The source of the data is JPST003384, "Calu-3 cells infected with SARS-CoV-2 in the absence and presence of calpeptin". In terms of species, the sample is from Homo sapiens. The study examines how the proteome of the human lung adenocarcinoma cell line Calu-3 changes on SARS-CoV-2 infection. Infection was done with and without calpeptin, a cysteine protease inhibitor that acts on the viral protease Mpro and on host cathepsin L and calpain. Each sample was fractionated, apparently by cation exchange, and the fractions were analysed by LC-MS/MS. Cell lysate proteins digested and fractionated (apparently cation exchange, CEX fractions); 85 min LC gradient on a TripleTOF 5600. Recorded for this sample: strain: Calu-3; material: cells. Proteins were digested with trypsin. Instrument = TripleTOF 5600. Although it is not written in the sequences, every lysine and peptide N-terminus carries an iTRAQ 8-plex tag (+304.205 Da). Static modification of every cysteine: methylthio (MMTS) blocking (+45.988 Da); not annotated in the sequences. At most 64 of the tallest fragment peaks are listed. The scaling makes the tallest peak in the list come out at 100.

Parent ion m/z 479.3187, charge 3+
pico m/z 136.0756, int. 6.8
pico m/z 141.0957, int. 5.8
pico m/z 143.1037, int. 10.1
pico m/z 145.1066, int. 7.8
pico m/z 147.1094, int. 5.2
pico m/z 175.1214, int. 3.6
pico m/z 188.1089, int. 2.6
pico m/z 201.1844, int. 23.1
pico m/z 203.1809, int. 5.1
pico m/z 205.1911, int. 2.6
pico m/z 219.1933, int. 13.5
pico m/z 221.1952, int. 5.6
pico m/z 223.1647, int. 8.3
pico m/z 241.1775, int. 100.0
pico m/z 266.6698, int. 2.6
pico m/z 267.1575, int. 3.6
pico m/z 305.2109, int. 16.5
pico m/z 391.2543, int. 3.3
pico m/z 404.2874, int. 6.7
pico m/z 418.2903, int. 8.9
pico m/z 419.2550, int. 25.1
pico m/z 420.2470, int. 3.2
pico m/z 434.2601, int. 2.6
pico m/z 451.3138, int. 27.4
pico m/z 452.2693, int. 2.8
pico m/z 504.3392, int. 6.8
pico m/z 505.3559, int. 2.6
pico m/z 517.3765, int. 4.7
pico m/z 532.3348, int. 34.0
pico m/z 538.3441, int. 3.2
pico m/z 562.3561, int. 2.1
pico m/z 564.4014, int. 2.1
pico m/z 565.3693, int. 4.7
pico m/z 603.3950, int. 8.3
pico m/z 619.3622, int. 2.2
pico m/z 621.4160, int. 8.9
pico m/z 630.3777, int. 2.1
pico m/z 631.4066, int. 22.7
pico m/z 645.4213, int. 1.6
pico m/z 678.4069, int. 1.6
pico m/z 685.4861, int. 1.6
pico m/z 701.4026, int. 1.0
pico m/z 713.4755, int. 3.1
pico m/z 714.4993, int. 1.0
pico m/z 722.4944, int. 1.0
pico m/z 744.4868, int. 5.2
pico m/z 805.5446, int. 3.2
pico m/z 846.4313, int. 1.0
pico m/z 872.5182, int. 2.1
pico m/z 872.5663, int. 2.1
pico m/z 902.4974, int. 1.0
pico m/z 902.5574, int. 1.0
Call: NLVLAGIK (confidence 99%)
PTMs: only the fixed ones | Elemental formula: C52[13C]14H118N16[15N]2O16 | Bonds covered: 7 of 7 | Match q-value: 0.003 | Neutral mass: 1434.934 Da | Residues the ladder does not order: none
Fragment assignments: tag ion (305.2109); a1 (391.2543); b1 (419.2550); y1 (451.3138); a2 (504.3392); b2 (532.3348); y2 (564.4014); y3 (621.4160); b3 (631.4066); b4 (744.4868); y5 (805.5446); b6 (872.5663)